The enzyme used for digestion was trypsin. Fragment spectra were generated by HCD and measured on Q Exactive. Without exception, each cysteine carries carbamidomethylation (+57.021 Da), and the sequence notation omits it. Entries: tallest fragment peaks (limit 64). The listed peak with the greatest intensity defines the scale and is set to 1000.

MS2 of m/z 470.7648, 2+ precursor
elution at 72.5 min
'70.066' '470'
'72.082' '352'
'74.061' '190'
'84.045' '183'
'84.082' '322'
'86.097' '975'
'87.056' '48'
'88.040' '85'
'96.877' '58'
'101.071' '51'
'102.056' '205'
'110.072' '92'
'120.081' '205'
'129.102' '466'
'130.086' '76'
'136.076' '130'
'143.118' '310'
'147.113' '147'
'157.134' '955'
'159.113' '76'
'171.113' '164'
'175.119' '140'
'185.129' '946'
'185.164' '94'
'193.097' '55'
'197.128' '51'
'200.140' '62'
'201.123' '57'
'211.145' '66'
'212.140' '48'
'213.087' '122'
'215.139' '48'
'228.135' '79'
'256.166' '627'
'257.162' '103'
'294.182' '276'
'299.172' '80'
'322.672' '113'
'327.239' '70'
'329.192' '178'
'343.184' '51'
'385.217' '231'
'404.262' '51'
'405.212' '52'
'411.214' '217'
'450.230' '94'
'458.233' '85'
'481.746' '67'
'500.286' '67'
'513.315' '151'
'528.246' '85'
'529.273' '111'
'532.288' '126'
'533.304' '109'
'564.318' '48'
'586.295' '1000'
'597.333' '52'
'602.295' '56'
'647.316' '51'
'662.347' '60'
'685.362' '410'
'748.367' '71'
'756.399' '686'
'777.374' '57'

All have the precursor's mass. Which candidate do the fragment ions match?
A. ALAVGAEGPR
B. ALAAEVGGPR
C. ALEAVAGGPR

The answer is A. b and y ions matched in the spectrum: 10 for A, 7 for B and 4 for C.

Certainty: 99%
Identified fragments: y6 (586.295); immonium L/I (86.097); a2 (157.134); b2 (185.129); y8 (756.399); b3 (256.166); immonium P (70.066); y7 (685.362); immonium V (72.082); internal AV-CO (143.118); immonium E (102.056); immonium E-H2O (84.045); y3 (329.192); internal AV (171.113); y1 (175.119); y5 (529.273); y4 (458.233); internal AVGA (299.172); internal AVG (228.135); y7++ (343.184)